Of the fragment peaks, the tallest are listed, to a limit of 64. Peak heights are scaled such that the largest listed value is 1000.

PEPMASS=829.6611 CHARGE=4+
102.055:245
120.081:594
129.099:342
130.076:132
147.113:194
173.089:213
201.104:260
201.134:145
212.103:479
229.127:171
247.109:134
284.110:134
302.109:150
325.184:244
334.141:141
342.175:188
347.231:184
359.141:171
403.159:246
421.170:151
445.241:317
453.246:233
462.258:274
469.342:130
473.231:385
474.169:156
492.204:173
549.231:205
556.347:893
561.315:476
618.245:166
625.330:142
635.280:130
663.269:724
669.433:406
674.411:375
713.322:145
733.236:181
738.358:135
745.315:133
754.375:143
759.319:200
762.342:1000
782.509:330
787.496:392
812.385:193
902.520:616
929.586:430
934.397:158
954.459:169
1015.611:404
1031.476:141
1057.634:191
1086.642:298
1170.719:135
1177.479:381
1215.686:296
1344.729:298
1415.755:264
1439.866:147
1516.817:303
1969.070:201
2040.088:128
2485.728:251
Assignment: (+26)-YGSSAGNVGDEGGVAPNIQTAEEALDLIVDSIK [probable]
Mods: an acetaldehyde adduct on the N-terminus | Intensity explained: 52% | Observed mass: 3314.615 Da | Order taken from the database: Y1-G2, G9-D10, E11-G13, P16-Q19, I28-V29, S31-I32
Ion assignments: 762.342 is b8+, 663.269 is b7+, 902.520 is y8+, 212.103 is internal-PN, 1015.611 is y9+, 787.496 is y7+, 1177.479 is b13+, 674.411 is y6+, 1516.817 is y14+, 1086.642 is y10+, 1344.729 is y12+, 1215.686 is y11+, 462.258 is y4+, 1415.755 is y13+, 403.159 is b4-H2O+, 102.055 is imm E, 453.246 is internal-PNIQ, 549.231 is b6+, 1969.070 is y18+, 147.113 is y1+, 342.175 is internal-AGNV, 347.231 is y3+, 492.204 is b5+, 934.397 is b10+, 421.170 is b4+, 625.330 is internal-PNIQTA, 334.141 is b3+, 247.109 is b2+, 745.315 is b8-NH3+, 635.280 is a7+, 2040.088 is y19+

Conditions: The protease here was trypsin.